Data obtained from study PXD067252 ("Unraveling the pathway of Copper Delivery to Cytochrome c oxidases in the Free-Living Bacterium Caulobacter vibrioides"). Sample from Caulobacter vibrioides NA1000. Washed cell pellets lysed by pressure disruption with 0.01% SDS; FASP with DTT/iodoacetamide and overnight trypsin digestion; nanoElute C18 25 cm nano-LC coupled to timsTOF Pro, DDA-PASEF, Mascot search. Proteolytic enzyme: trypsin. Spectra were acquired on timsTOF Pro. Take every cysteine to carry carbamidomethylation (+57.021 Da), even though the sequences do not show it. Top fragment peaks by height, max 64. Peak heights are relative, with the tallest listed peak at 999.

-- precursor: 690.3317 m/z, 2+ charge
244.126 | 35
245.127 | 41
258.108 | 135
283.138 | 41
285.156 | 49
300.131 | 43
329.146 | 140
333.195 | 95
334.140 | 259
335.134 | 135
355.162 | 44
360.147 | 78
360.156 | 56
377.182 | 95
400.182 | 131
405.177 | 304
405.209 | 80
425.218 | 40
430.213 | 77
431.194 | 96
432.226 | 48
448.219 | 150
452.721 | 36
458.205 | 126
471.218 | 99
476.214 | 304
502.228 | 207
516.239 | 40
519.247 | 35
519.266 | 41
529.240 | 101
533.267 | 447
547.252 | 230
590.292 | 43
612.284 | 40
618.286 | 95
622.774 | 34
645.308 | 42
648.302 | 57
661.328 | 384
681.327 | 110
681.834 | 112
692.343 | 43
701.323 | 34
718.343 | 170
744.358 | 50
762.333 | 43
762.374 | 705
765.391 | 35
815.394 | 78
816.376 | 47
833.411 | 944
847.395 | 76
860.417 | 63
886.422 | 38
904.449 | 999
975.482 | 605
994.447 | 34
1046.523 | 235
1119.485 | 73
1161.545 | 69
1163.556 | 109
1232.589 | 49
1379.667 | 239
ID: FADAAAATQGAETR
Assignment confidence: 99%
Modified residues: none; Chemical formula: C57H90N18O22; Monoisotopic mass: 1378.6477 Da; Error: +0.8 ppm; Cleavages seen: 10 of 13; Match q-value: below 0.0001; Protein match: ABC-2 type transport system permease protein (CCNA_00880, A0A0H3C6Q8); Taxon: Caulobacter vibrioides; Neutral mass: 1378.649 Da; Residues whose order the peaks leave open: G10-A11, E12-R14
Matched peaks:
ion	m/z
y3+ +ETR	405.209
y5+ +GA	533.267
y6+ +Q	661.328
y7+ +T	762.374
y8+ +A	833.411
y9+ +A	904.449
y10+ +A	975.482
y11+ +A	1046.523
y12+ +D	1161.545
y13+ +A	1232.589
b3+ +FAD	334.140
b4+ +A	405.177
b5+ +A	476.214
b6+ +A	547.252
b7+ +A	618.286
b9+ +TQ	847.395
y5-NH3+	516.239
y7-H2O+	744.358
y8-H2O+	815.394
b5-H2O+	458.205
b6-H2O+	529.240
b8-H2O+	701.323
a4+	377.182
a5+	448.219
a7+	590.292
prec-H2O++	681.327
int(ADA)	258.108
int(AAAA)	285.156
int(ADAA)	329.146
prec-H2O++ iso1	681.834